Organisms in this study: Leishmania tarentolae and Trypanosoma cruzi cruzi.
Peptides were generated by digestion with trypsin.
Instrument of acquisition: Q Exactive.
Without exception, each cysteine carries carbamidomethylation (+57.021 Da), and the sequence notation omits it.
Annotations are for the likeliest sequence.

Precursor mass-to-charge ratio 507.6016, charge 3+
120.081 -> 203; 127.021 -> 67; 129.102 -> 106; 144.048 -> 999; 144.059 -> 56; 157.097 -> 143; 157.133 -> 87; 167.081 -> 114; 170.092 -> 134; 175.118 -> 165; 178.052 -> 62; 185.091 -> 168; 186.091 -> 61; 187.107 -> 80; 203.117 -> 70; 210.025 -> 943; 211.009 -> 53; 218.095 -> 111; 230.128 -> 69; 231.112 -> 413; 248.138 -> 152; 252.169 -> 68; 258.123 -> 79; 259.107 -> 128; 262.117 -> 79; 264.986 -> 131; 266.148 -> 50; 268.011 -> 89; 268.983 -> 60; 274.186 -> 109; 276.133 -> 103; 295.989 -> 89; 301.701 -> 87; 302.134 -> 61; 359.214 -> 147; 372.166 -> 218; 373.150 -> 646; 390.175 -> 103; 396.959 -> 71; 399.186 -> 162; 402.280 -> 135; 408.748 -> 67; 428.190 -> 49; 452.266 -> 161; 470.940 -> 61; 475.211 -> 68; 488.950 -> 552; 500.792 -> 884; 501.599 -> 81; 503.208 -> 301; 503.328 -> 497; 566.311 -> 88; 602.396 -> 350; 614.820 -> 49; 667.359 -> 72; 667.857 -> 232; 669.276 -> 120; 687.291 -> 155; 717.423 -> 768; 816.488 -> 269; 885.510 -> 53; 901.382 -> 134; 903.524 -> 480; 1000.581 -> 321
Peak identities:
y1 +R 175.118
y2 +V 274.186
y3 +K 402.280
y4 +T 503.328
y4++ 252.169
y5 +V 602.396
y5++ 301.701
y6 +D 717.423
y6++ 359.214
y7 +V 816.488
y7++ 408.748
y8 +S 903.524
y8++ 452.266
y9 +P 1000.581
y9++ 500.792
y10++ +M 566.311
b2 +QF 276.133
b3 +N 390.175
y8-H2O 885.510
y11-NH3++ 614.820
b2-H2O 258.123
b2-NH3 259.107
b3-H2O 372.166
b3-NH3 373.150
b4-H2O 503.208
b6-H2O 687.291
b8-H2O 901.382
a2 248.138
p-H2O+++ 501.599
internal PS-CO 157.097
internal PS-H2O 167.081
internal PS 185.091
internal SV 187.107
internal FN 262.117
internal SVD 302.134
internal PSVD 399.186
F immonium 120.081
Candidate sequences:
#1 QFNMPSVDVTKVR 0.99
Modifications: none
Intensity explained: 62%
Measured neutral mass: 1519.783 Da
Residues the ladder does not order: Q1-F2